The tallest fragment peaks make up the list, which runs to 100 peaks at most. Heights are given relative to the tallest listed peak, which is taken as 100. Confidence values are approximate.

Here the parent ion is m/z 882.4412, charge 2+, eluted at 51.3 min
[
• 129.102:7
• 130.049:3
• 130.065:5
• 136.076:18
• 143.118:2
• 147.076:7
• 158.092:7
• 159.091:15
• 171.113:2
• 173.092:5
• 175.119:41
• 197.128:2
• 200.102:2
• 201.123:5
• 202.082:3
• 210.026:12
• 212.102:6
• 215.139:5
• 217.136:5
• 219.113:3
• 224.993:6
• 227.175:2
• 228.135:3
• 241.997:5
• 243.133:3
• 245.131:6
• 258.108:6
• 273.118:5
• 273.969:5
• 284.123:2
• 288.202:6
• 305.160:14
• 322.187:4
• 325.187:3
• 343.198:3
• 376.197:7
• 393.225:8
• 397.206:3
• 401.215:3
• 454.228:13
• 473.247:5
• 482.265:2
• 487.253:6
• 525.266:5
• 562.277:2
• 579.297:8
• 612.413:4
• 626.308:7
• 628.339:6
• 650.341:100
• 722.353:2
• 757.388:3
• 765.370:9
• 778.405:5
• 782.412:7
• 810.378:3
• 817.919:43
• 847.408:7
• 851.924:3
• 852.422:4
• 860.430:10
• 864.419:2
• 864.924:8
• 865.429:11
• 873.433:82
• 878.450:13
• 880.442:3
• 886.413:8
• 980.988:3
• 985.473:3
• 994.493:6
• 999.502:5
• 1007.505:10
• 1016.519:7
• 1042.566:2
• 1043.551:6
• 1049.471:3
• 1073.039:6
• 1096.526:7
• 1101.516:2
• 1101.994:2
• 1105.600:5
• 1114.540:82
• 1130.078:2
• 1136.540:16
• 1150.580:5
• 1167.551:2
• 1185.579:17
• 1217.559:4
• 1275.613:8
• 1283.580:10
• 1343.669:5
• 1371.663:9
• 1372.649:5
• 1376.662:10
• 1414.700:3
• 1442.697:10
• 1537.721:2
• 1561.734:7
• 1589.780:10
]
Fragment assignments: 175.119 (y1), 322.187 (y2), 393.225 (y3), 579.297 (y4), 650.341 (y5), 765.370 (y6), 878.450 (y7), 1007.505 (y8), 1136.540 (y9), 782.412 (y13++), 817.919 (y14++), 258.108 (b3), 628.339 (b6), 757.388 (b7), 886.413 (b8), 999.502 (b9), 1114.540 (b10), 1185.579 (b11), 1371.663 (b12), 1442.697 (b13), 1589.780 (b14), 158.092 (y1-NH3), 305.160 (y2-NH3), 376.197 (y3-NH3), 562.277 (y4-NH3), 860.430 (y7-H2O), 1275.613 (y10-NH3), 1376.662 (y11-NH3), 454.228 (b5-H2O), 1096.526 (b10-H2O), 1167.551 (b11-H2O), 173.092 (a2), 1343.669 (a12), 1414.700 (a13), 873.433 (p-H2O++), 143.118 (internal GL-CO), 171.113 (internal GL), 197.128 (internal LT-H2O), 215.139 (internal LT), 219.113 (internal AF), 243.133 (internal EL), 343.198 (internal AGLT), 159.091 (Imm-W)
Best match: EAGLTREELDAWAFR
Posterior probability: 0.99
Other possibilities: nothing close
PTMs: none | Monoisotopic mass: 1762.8638 Da | Mass error: +2.3 ppm | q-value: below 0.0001 | Stretches of unproven order: L4-R6

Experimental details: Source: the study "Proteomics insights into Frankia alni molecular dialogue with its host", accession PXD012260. Taxonomy: Frankia alni ACN14a. Recorded for this sample: strain: ACN14a. Digestion was done with trypsin. Data were collected on Q Exactive.